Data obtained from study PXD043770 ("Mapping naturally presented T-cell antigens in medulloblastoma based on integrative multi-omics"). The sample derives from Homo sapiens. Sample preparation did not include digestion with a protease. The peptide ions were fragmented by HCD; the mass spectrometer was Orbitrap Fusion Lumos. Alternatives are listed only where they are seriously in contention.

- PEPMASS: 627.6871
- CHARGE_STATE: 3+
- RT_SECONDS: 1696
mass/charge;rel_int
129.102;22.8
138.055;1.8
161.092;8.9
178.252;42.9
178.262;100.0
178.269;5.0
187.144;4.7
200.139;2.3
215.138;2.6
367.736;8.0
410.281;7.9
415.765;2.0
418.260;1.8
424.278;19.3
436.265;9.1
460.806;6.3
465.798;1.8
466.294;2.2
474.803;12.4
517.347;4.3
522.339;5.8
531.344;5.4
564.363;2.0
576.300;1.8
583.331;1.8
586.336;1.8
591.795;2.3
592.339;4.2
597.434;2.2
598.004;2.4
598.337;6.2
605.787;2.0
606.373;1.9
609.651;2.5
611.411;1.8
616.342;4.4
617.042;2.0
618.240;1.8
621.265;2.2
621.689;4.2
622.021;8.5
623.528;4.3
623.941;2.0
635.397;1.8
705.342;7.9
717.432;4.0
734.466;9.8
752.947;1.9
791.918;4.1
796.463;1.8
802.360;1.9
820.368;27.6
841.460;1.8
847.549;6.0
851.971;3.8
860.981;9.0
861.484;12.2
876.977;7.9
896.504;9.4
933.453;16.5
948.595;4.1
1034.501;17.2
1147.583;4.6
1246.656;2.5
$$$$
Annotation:
| m/z | ion |
|---|---|
| 161.092 | y2 |
| 576.300 | y6 |
| 705.342 | y7 |
| 820.368 | y8 |
| 933.453 | y9 |
| 1034.501 | y10 |
| 1147.583 | y11 |
| 1246.656 | y12 |
| 791.918 | y15²⁺ |
| 841.460 | y16²⁺ |
| 876.977 | y17²⁺ |
| 200.139 | b2 |
| 436.265 | b4 |
| 564.363 | b5 |
| 635.397 | b6 |
| 734.466 | b7 |
| 367.736 | b7²⁺ |
| 847.549 | b8 |
| 424.278 | b8²⁺ |
| 948.595 | b9 |
| 474.803 | b9²⁺ |
| 531.344 | b10²⁺ |
| 717.432 | b13²⁺ |
| 796.463 | b15²⁺ |
| 860.981 | b16²⁺ |
| 896.504 | b17²⁺ |
| 802.360 | y8-H2O |
| 418.260 | b4-H2O |
| 415.765 | b8-NH3²⁺ |
| 465.798 | b9-H2O²⁺ |
| 466.294 | b9-NH3²⁺ |
| 522.339 | b10-H2O²⁺ |
| 851.971 | b16-H2O²⁺ |
| 621.689 | precursor-H2O³⁺ |
| 187.144 | int LT-CO |
| 215.138 | int LT |
| 622.021 | precursor-H2O³⁺ M+1 |
| 861.484 | b16²⁺ M+1 |
Match: KAVHKAVLTIDEKGTEAA
Probability: 99%
Molecular formula: C82H141N23O27; Monoisotopic mass: 1880.0367 Da; Error: +1.5 ppm; Bonds covered: 16 of 17; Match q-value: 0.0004; Observed mass: 1880.039 Da; Order not shown by the fragments: G14-T15